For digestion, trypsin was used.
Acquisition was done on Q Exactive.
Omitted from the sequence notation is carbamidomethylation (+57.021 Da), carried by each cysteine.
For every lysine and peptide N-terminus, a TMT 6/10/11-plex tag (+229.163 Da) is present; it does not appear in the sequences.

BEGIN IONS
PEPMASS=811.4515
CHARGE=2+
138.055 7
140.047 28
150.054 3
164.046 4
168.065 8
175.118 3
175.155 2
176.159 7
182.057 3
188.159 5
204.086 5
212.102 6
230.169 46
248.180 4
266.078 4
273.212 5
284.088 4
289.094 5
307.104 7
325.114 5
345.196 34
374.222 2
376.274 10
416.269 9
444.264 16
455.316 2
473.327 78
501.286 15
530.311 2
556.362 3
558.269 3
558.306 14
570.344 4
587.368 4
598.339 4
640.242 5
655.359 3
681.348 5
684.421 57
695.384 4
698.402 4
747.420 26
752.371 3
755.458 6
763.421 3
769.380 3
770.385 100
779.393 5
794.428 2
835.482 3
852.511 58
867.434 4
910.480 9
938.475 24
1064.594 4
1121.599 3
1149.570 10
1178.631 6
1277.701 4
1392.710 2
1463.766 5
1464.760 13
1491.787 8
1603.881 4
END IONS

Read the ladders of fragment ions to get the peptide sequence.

A neutral mass of 1620.888 Da follows from the precursor at m/z 811.4515 with charge 2+.

From a start of water plus a proton (19.018), the y ions read from the C-terminal end:
y1 376.274: +357.256 = K(+229.16)
y2 473.327: +97.053 = P
y3 587.368: +114.041 = N
y4 684.421: +97.053 = P
y5 755.458: +71.037 = A
y6 852.511: +97.053 = P
y8 1064.594: +212.083 = possibly D + P (order not shown)
y 1178.631: +114.037 = perhaps N, or G + G
y 1277.701: +99.070 = V
From the last y ion up to MH+: 344.19 = D with the terminal +229.16

Here is the b series, read from the N-terminus and starting from a proton (1.007):
b1 345.196: +344.189 = D with the terminal +229.16
b2 444.264: +99.068 = V
b3 501.286: +57.022 = G
b4 558.306: +57.020 = G
b5 655.359: +97.053 = P
b6 770.385: +115.026 = D
b7 867.434: +97.049 = P
b8 938.475: +71.041 = A
b10 1149.570: +211.095 = possibly N + P (order not shown)
Delta (MH+ - H2O - last b): 454.32 = possibly K(+229.16) + P (order not shown)

The peptide assignment is DVGGPDPAPNPK, for which the calculated mass is 1620.888 Da.

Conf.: 0.99
Fragment assignments: 376.274 (y1) | 473.327 (y2) | 587.368 (y3) | 684.421 (y4) | 755.458 (y5) | 852.511 (y6) | 1064.594 (y8) | 1178.631 (y10) | 1277.701 (y11) | 345.196 (b1) | 444.264 (b2) | 501.286 (b3) | 558.306 (b4) | 655.359 (b5) | 770.385 (b6) | 867.434 (b7) | 938.475 (b8) | 1149.570 (b10) | 455.316 (y2-H2O) | 570.344 (y3-NH3) | 835.482 (y6-NH3) | 752.371 (b6-H2O) | 416.269 (a2) | 530.311 (a4) | 910.480 (a8) | 212.102 (internal PN) | 230.169 (tag ion)